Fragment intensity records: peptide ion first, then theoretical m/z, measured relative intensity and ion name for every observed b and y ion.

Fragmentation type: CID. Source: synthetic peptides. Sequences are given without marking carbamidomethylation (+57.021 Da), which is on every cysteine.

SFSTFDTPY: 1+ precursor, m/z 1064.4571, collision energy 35
786.330 100 "b7"
685.283 7 "b6"
570.256 6 "b5"
883.383 6 "b8"
380.182 4 "y3"
743.325 4 "y6"
830.357 4 "y7"
642.277 2 "y5"
423.187 1 "b4"

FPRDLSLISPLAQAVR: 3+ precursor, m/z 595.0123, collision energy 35
754.457 100 "y7"
377.732 77 "y7^2+"
421.248 73 "y8^2+"
755.425 53 "b14^2+"
841.489 49 "y8"
515.290 44 "b9^2+"
942.541 33 "b8"
544.320 28 "y5"
516.257 27 "b4"
829.457 27 "b7"
471.774 26 "b8^2+"
1029.573 24 "b9"
804.959 20 "b15^2+"
473.283 18 "y4"
655.877 18 "b12^2+"
620.358 17 "b11^2+"
657.404 15 "y6"
563.816 11 "b10^2+"
719.906 10 "b13^2+"
415.232 8 "b7^2+"
477.790 8 "y9^2+"
274.187 7 "y2"
345.224 7 "y3"
577.848 7 "y11^2+"
401.230 4 "b3"
634.390 4 "y12^2+"
716.373 4 "b6"
769.954 4 "y14^2+"
954.573 4 "y9"
534.332 3 "y10^2+"
629.341 3 "b5"
818.481 3 "y15^2+"
175.119 2 "y1"
201.118 2 "b3^2+"
329.206 2 "y6^2+"
691.904 1 "y13^2+"

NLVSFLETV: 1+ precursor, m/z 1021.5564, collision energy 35
904.477 100 "b8"
803.430 53 "b7"
674.387 34 "b6"
695.361 19 "y6"
794.429 8 "y7"
561.303 7 "b5"
608.329 6 "y5"
327.203 3 "b3"
348.177 3 "y3"
414.235 3 "b4"
461.261 2 "y4"
907.513 1 "y8"

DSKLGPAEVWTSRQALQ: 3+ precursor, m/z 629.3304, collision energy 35
870.457 100 "b16^2+"
813.915 38 "b15^2+"
778.397 9 "b14^2+"
714.367 7 "b13^2+"
260.160 4 "y2"
592.801 4 "b11^2+"
615.357 4 "y5"
803.437 4 "y7"
495.262 3 "y8^2+"
702.389 3 "y6"
542.277 2 "b10^2+"
609.317 2 "y10^2+"
798.399 2 "b8"
897.468 2 "b9"
331.161 1 "b3"
449.237 1 "b9^2+"
459.256 1 "y4"
544.796 1 "y9^2+"
989.516 1 "y8"

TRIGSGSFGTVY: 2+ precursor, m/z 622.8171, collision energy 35
532.280 100 "b11^2+"
964.485 33 "b10"
1063.553 31 "b11"
439.219 21 "y4"
806.416 21 "b8"
281.150 15 "y2"
482.746 15 "b10^2+"
586.287 12 "y5"
659.347 12 "b7"
987.478 12 "y10"
673.319 10 "y6"
182.081 8 "y1"
258.156 8 "b2"
515.294 6 "b5"
863.437 6 "b9"
371.240 4 "b3"
572.315 4 "b6"
874.394 4 "y9"
428.262 2 "b4"

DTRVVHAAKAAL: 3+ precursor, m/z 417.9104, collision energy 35
341.206 100 "y7^2+"
354.693 69 "b6^2+"
544.345 65 "y6"
402.271 58 "y4"
571.320 42 "b5"
473.308 31 "y5"
525.296 27 "b10^2+"
560.815 27 "b11^2+"
390.212 19 "b7^2+"
373.183 12 "b3"
390.740 12 "y8^2+"
472.251 12 "b4"
489.778 12 "b9^2+"
272.676 8 "y6^2+"
425.730 8 "b8^2+"
518.325 8 "y10^2+"
681.404 8 "y7"
132.102 4 "y1"
708.379 4 "b6"

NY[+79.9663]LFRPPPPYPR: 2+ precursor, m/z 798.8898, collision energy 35
823.446 100 "y7"
774.333 84 "b5"
563.811 28 "y9^2+"
490.277 21 "y8^2+"
620.353 17 "y10^2+"
726.393 16 "y6"
1325.608 13 "b10"
629.341 10 "y5"
741.868 10 "y11^2+"
663.308 9 "b10^2+"
272.172 6 "y2"
471.164 6 "b3"
532.288 5 "y4"
533.250 5 "b8^2+"
618.232 5 "b4"
871.386 5 "b6"
968.439 5 "b7"
358.080 4 "b2"
711.834 4 "b11^2+"
1422.661 4 "b11"
979.547 3 "y8"
484.723 2 "b7^2+"
1126.616 2 "y9"
412.227 1 "y7^2+"
436.197 1 "b6^2+"
581.776 1 "b9^2+"

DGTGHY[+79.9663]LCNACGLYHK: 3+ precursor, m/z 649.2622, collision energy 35
777.371 100 "y6"
585.208 82 "b10^2+"
617.341 76 "y5"
900.337 57 "b15^2+"
848.408 35 "y7"
836.842 31 "y13^2+"
549.689 29 "b9^2+"
389.189 28 "y6^2+"
618.287 28 "y10^2+"
824.297 26 "b7"
447.235 25 "y3"
561.745 25 "y9^2+"
962.451 21 "y8"
424.708 19 "y7^2+"
739.801 19 "y11^2+"
808.331 16 "y12^2+"
984.328 16 "b8"
284.172 13 "y2"
560.319 13 "y4"
1098.371 13 "b9"
412.652 12 "b7^2+"
750.276 12 "b13^2+"
887.365 12 "y14^2+"
1169.408 12 "b10"
693.734 10 "b12^2+"
481.729 9 "y8^2+"
492.668 7 "b8^2+"
711.213 7 "b6"
915.876 7 "y15^2+"
468.184 6 "b5"
831.807 4 "b14^2+"
1122.482 4 "y9"
274.103 3 "b3"
309.174 3 "y5^2+"
331.125 3 "b4"
665.223 3 "b11^2+"
1499.544 3 "b13"
1386.460 1 "b12"

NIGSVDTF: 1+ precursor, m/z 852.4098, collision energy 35
687.331 100 "b7"
586.283 61 "b6"
625.283 53 "y6"
738.367 21 "y7"
471.256 19 "b5"
568.261 16 "y5"
372.188 11 "b4"
285.156 5 "b3"
481.229 5 "y4"
382.161 4 "y3"
267.134 3 "y2"

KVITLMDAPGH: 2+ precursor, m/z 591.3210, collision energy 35
954.471 100 "y9"
841.387 97 "y8"
627.255 80 "y6"
801.454 80 "b7"
310.151 77 "y3"
381.188 72 "y4"
872.491 70 "b8"
555.386 54 "b5"
1053.540 49 "y10"
740.340 47 "y7"
496.215 36 "y5"
1026.565 36 "b10"
686.427 31 "b6"
341.255 22 "b3"
527.273 18 "y10^2+"
213.098 14 "y2"
442.302 14 "b4"
228.171 10 "b2"
477.739 8 "y9^2+"
969.544 6 "b9"
370.673 4 "y7^2+"
485.276 3 "b9^2+"
314.131 2 "y6^2+"
401.231 2 "b7^2+"
421.197 2 "y8^2+"
436.749 2 "b8^2+"
513.786 2 "b10^2+"